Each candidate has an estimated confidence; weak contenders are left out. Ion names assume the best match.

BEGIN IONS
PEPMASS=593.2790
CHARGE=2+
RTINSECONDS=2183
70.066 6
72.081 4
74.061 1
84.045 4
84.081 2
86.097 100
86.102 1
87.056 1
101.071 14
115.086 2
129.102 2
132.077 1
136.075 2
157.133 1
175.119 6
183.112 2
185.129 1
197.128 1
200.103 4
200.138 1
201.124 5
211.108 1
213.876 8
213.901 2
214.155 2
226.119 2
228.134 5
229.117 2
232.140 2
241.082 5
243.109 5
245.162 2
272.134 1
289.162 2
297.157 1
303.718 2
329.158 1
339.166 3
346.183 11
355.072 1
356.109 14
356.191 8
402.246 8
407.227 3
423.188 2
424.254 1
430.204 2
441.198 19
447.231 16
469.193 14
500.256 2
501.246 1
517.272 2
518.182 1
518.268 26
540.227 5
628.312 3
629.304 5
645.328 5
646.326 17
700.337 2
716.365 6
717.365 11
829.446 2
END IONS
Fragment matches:
- 175.119: y(1) +R
- 289.162: y(2) +N
- 346.183: y(3) +G
- 447.231: y(4) +T
- 518.268: y(5) +A
- 646.326: y(6) +Q
- 717.365: y(7) +A
- 241.082: b(2) +(pyro)-QE
- 356.109: b(3) +D
- 469.193: b(4) +L
- 540.227: b(5) +A
- 272.134: y(2)-NH3
- 329.158: y(3)-NH3
- 430.204: y(4)-NH3
- 500.256: y(5)-H2O
- 501.246: y(5)-NH3
- 628.312: y(6)-H2O
- 629.304: y(6)-NH3
- 700.337: y(7)-NH3
- 84.045: a(1)
- 441.198: a(4)
- 157.133: int. LA-CO
- 185.129: int. LA
- 200.103: int. AQ
- 201.124: int. DL-CO
- 229.117: int. DL
- 74.061: imm T
- 86.097: imm L/I
- 87.056: imm N
- 101.071: imm Q
ID: (pyro)-QEDLAQATGNR
ID confidence: 0.99
Chemical formula: C47H76N16O20 | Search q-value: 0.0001

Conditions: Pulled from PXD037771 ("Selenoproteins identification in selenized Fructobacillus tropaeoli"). The sample derives from Fructobacillus tropaeoli. Conditions of this sample: strain: CRL 2034; material: cell-free extract; medium: MRSf; time: 24 h growth; extract: size-exclusion chromatography selenium peak fraction, trypsin digest. The enzyme used for digestion was trypsin. Acquired on Q Exactive HF with HCD.